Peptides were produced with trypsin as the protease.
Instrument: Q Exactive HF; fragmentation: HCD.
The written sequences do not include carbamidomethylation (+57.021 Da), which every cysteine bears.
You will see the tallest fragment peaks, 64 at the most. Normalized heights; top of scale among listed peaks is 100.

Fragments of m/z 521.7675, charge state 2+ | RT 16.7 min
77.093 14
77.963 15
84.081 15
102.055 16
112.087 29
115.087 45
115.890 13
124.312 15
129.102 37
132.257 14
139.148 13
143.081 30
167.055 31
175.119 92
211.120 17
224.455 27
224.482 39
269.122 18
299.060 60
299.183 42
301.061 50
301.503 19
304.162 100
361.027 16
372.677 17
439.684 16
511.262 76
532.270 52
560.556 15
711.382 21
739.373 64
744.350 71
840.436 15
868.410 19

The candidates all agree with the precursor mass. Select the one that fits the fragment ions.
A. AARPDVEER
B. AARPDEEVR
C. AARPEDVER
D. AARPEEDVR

Final answer: A, AARPDVEER.

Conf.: 0.99
Peak labels:
immonium E: 102.055
immonium R-NH3: 112.087
a2: 115.087
b2: 143.081
y1: 175.119
b3: 299.183
y2: 304.162
y6^2+: 372.677
b5: 511.262
y4: 532.270
a7: 711.382
b7: 739.373
y6: 744.350
b8: 868.410